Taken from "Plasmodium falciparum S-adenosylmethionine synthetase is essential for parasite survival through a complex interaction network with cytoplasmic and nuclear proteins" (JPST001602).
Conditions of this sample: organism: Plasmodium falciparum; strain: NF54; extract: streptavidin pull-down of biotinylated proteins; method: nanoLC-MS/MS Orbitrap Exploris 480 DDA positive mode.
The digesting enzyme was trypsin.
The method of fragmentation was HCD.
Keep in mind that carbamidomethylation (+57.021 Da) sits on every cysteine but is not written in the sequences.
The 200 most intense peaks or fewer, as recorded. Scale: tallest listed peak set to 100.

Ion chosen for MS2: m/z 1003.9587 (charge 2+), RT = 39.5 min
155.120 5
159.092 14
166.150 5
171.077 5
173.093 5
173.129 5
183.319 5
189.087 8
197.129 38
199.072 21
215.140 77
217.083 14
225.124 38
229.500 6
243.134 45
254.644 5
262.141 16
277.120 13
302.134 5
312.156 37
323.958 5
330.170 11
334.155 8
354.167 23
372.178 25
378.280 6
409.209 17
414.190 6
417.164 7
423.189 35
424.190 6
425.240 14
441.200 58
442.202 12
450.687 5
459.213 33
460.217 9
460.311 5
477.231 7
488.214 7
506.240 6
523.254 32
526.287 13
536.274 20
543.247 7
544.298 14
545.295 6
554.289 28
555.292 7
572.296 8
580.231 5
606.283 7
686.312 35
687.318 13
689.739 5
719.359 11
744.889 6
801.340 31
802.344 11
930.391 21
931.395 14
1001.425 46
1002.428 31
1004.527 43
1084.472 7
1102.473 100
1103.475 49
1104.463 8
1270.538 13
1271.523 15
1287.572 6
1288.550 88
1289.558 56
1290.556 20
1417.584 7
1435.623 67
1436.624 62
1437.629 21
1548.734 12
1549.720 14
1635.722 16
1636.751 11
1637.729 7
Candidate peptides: {"EIESLFWTAEDYNFDK": "99%"}
Matched intensity: 79% | Cleavages seen: 13 of 15 | Measured neutral mass: 2005.903 Da | Order taken from the database: E1-I2, D15-K16
Matched peaks:
  262.141 y(2)+
  409.209 y(3)+
  523.254 y(4)+
  686.312 y(5)+
  801.340 y(6)+
  930.391 y(7)+
  1001.425 y(8)+
  1102.473 y(9)+
  1288.550 y(10)+
  1435.623 y(11)+
  1635.722 y(13)+
  243.134 b(2)+
  372.178 b(3)+
  459.213 b(4)+
  572.296 b(5)+
  719.359 b(6)+
  1084.472 y(9)-H2O+
  1270.538 y(10)-H2O+
  1271.523 y(10)-NH3+
  225.124 b(2)-H2O+
  354.167 b(3)-H2O+
  441.200 b(4)-H2O+
  554.289 b(5)-H2O+
  215.140 a(2)+
  544.298 a(5)+
  173.093 int TA
  189.087 int ES-CO
  199.072 int ES-H2O
  217.083 int ES
  302.134 int TAE
  312.156 int IES-H2O
  330.170 int IES
  334.155 int FW
  417.164 int TAED
  488.214 int WTAE
  506.240 int FWTA
  159.092 immonium W
  442.202 b(4)-H2O+ 13C
  460.217 b(4)+ 13C
  555.292 b(5)-H2O+ 13C
  687.318 y(5)+ 13C
  802.344 y(6)+ 13C
  931.395 y(7)+ 13C
  1002.428 y(8)+ 13C
  1103.475 y(9)+ 13C
  1289.558 y(10)+ 13C
  1290.556 y(10)+ 13C2
  1436.624 y(11)+ 13C
  1437.629 y(11)+ 13C2